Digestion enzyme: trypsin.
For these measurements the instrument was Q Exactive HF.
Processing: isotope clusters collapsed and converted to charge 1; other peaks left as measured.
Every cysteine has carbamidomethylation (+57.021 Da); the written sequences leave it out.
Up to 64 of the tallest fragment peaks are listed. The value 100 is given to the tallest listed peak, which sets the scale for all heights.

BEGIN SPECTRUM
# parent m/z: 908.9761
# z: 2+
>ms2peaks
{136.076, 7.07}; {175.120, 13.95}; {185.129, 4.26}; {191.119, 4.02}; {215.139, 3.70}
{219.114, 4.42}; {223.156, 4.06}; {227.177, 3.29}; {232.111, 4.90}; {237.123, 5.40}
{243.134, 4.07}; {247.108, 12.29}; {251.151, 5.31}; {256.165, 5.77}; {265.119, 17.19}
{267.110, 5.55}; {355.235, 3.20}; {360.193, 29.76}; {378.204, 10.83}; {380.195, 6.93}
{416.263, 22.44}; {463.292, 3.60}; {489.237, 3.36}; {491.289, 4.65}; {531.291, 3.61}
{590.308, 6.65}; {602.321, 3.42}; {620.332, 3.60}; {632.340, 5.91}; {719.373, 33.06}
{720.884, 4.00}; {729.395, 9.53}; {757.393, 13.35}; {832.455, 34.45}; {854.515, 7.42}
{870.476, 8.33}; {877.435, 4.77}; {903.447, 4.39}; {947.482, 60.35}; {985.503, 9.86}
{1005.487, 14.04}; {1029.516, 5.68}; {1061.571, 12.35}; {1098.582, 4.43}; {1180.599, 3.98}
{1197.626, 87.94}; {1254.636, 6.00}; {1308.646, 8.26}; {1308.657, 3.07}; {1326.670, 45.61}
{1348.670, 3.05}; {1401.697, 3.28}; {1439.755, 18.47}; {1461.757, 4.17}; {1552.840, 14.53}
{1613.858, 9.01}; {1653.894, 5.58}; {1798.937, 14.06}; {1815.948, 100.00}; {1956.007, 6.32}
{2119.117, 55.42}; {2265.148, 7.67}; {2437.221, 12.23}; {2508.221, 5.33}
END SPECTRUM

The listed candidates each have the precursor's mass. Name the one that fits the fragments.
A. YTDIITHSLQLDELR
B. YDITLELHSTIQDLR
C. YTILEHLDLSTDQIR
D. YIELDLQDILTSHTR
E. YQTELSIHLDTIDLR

C. Count of matched b and y ions: 4 for A, 5 for B, 21 for C, 2 for D and 2 for E.

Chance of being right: 0.99
Assigned peaks: 136.076: imm. Y | 175.120: y1 | 215.139: internal TI | 223.156: internal HL-CO | 227.177: internal IL | 237.123: a2 | 243.134: internal LE | 247.108: b2-H2O | 251.151: internal HL | 265.119: b2 | 267.110: internal EH | 360.193: b3-H2O | 378.204: b3 | 380.195: internal LEH | 416.263: y3 | 463.292: a4 | 491.289: b4 | 531.291: y4 | 590.308: y10-H2O++ | 602.321: b5-H2O | 620.332: b5 | 632.340: y5 | 719.373: y6 | 729.395: a6 | 757.393: b6 | 832.455: y7 | 870.476: b7 | 947.482: y8 | 985.503: b8 | 1098.582: b9 | 1180.599: y10-NH3 | 1197.626: y10 | 1308.657: y11-H2O | 1326.670: y11 | 1401.697: b12 | 1439.755: y12 | 1552.840: y13 | 1653.894: y14